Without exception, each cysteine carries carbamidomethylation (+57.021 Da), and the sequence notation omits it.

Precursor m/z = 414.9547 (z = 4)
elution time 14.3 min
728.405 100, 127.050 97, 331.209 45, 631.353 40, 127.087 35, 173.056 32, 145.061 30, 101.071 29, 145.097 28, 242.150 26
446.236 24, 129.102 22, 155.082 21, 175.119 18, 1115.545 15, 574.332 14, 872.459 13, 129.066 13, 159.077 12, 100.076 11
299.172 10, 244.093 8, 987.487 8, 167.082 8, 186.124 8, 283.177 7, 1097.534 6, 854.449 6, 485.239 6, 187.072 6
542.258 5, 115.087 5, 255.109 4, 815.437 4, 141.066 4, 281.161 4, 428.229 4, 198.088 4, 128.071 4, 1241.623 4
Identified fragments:
175.12	y1
331.21	y3
446.24	y4
574.33	y5
631.35	y6
728.41	y7
815.44	y8
872.46	y9
987.49	y10
1115.55	y12
173.06	b2
244.09	b3
542.26	b6
428.23	y4-H2O
854.45	y9-H2O
485.24	y10-H2O^2+
1097.53	y12-H2O
145.06	a2
101.07	AG-CO internal
127.09	PG-CO internal
129.07	AG internal
155.08	PG internal
159.08	DA-CO internal
186.12	KG internal
187.07	DA internal
242.15	P(ox)K internal
283.18	PGK internal
299.17	GP(ox)K internal
Candidates: {"GDAGP(ox)KGADGSPGKDGVR": "70%"}

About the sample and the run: Sample species: Equus caballus. The proteins had been digested by trypsin. Spectra from Q Exactive.